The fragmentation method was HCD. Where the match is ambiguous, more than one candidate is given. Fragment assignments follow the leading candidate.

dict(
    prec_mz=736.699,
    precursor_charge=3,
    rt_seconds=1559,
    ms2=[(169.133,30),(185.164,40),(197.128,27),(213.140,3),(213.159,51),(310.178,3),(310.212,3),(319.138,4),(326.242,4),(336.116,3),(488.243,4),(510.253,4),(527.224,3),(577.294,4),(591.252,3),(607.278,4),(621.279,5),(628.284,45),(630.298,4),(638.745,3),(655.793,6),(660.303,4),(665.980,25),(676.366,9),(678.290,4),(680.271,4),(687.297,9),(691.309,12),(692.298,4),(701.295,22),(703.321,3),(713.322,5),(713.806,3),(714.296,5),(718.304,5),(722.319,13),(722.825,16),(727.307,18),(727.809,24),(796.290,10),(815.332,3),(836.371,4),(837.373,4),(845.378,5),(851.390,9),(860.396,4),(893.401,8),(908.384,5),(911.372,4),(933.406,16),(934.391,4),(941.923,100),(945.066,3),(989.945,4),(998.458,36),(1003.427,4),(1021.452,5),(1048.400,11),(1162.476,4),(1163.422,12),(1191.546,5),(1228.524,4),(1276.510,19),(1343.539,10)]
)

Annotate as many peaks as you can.
185.164: a2
213.159: b2
319.138: y2
326.242: b3
591.252: y5
628.284: y16 3+
665.980: y17 3+
692.298: y6
713.322: y12-NH3 2+
836.371: y14 2+
893.401: y15 2+
908.384: y8
933.406: y16-NH3 2+
941.923: y16 2+
989.945: y17-NH3 2+
998.458: y17 2+
1021.452: y9

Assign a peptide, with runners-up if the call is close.
VILPNNDRHQITDTTNGHY (prob. 99%)